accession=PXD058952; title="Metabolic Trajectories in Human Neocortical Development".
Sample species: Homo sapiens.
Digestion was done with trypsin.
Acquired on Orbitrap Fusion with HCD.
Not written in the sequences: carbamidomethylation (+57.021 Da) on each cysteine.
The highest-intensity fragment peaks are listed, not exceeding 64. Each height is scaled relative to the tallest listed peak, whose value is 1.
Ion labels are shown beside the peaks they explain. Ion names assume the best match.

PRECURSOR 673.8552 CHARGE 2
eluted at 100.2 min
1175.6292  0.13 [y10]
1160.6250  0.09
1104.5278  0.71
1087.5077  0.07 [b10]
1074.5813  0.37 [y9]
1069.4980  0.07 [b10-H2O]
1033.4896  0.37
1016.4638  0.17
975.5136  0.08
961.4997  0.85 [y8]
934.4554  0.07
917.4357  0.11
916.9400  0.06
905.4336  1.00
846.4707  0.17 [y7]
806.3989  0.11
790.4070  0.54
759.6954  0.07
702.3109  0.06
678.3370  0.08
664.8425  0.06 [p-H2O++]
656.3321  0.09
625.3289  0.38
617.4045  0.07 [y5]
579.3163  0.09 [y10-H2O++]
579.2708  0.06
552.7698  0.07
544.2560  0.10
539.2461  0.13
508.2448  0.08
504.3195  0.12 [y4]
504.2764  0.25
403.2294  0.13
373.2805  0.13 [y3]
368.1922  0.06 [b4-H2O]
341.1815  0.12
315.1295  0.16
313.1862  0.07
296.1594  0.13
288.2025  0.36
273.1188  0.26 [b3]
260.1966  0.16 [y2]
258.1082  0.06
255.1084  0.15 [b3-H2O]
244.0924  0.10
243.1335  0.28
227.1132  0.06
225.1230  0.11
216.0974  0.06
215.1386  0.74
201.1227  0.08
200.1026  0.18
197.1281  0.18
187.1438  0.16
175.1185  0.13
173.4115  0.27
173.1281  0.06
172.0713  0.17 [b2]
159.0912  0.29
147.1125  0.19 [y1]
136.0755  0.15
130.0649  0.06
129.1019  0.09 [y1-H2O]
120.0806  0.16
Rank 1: GNTLDNDIMLIK
Est. probability: 0.99
Calculated mass: 1345.6912 Da
Precursor error: +3.5 ppm
Intensity explained: 27%
Cleavages seen: 9 of 11
From protein: Trypsin (P00761)
Location: 86-97
Species: Sus scrofa
Precursor neutral mass: 1345.696 Da
Residues the ladder does not order: G1-N2, N6-D7